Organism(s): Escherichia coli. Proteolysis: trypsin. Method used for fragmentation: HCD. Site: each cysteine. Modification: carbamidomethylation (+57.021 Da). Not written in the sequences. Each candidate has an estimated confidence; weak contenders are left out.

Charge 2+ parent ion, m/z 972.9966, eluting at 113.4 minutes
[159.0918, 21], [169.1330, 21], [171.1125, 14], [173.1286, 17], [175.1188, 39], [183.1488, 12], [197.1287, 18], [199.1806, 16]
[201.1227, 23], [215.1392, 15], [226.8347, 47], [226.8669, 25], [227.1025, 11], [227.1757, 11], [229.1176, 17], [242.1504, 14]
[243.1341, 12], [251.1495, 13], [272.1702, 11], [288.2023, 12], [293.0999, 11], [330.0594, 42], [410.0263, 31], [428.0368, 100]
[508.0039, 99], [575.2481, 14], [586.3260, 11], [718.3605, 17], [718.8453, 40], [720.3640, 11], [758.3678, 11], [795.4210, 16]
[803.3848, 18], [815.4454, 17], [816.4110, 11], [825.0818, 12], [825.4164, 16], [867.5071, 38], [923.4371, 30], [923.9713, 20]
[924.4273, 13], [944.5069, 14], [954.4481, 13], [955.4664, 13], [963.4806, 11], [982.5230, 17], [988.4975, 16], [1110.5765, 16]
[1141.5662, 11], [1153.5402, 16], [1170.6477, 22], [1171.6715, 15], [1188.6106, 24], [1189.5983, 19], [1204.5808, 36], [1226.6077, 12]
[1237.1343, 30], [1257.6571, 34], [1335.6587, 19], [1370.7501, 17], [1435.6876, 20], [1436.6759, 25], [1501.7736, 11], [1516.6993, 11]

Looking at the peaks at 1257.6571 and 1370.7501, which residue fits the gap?
The spacing of 113.0930 matches leucine or isoleucine (L/I), whose residue mass is 113.0841.

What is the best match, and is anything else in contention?
SDIQMIFQDPLASLNPR [firm]

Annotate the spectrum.
y1 at 175.1188, y2 at 272.1702, y5 at 586.3260, y8 at 867.5071, y9 at 982.5230, y10 at 1110.5765, y11 at 1257.6571, y12 at 1370.7501, y13 at 1501.7736, b5 at 575.2481

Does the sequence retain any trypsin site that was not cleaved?
The peptide contains none.

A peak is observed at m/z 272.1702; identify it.
You are looking at y2 at m/z 272.1702, which corresponds to the last 2 residues (PR), charge 1+.